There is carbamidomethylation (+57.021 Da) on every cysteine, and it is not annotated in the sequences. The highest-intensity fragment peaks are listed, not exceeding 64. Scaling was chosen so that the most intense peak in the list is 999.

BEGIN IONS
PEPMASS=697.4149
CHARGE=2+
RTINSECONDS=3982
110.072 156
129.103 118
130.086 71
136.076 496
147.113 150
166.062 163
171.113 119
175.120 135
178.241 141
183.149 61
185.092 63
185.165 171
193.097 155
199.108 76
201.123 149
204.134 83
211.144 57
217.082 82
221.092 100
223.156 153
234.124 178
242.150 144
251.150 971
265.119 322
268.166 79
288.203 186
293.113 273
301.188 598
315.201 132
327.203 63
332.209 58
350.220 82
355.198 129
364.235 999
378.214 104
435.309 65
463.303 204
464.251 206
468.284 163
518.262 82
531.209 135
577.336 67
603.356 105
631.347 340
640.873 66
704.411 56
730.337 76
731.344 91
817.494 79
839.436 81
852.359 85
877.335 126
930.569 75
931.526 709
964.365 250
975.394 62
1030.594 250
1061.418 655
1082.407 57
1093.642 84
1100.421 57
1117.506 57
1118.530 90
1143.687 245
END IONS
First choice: LHLVPSGILYPGK (0.99)
Modifications: none; Molecular formula: C67H108N16O16; Error: +1.7 ppm; Explained intensity: 58%; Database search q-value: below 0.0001; Neutral mass: 1392.815 Da; Order not fixed by the main ion series: P5-G7
Fragment ions: 147.113 y1, 204.134 y2, 301.188 y3, 464.251 y4, 577.336 y5, 931.526 y9, 1030.594 y10, 1143.687 y11, 640.873 y12++, 251.150 b2, 364.235 b3, 463.303 b4, 704.411 b7, 817.494 b8, 1093.642 b10, 129.103 y1-H2O, 130.086 y1-NH3, 223.156 a2, 435.309 a4, 171.113 int(GI), 185.092 int(PS), 350.220 int(HLV), 355.198 int(PSGI), 468.284 int(PSGIL), 631.347 int(PSGILY), 110.072 Imm-H, 136.076 Imm-Y

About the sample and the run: The sample was obtained from Moorella thermoacetica ATCC 39073. Experimental condition: strain: ATCC 39073. Proteins were proteolysed with trypsin. Instrument used: Orbitrap Fusion Lumos. Fragmentation used: HCD.